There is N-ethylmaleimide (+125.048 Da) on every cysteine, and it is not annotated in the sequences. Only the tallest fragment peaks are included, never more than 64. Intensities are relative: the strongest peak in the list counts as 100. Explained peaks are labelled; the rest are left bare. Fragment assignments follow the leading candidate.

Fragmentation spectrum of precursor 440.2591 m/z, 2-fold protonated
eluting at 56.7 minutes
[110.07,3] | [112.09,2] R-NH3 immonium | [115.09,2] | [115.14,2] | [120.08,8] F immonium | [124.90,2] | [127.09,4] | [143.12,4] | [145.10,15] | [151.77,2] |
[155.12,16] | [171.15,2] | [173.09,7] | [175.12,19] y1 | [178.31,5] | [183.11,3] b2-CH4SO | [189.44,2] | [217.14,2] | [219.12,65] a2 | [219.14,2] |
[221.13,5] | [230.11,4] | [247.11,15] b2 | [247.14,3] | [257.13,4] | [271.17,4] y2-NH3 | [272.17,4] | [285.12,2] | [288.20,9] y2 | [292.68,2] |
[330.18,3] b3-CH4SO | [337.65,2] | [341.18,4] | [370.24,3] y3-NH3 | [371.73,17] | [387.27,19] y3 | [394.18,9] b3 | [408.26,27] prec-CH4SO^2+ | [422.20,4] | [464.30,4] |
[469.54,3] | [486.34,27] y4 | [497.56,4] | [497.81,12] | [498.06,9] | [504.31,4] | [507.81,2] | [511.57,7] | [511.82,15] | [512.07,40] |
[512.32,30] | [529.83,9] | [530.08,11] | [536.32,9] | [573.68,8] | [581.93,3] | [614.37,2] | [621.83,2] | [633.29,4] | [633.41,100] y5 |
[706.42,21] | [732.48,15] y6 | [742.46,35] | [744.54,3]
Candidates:
#1 M[Oxidation]VFVVLR (prob. 0.99)
Formula: C41H70N10O9S; Calculated mass: 878.5048 Da; Precursor error: -1.3 ppm; Bond coverage: 6 of 6; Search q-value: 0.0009

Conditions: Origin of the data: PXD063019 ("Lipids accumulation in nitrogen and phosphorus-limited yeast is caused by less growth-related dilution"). Species in the dataset: Yarrowia lipolytica and Rhodotorula toruloides. Sample conditions: strain: IFO0880; material: cells; method: label-free data-dependent acquisition, Orbitrap Fusion Lumos. Peptides were generated by digestion with trypsin. Precursor fragmentation: HCD.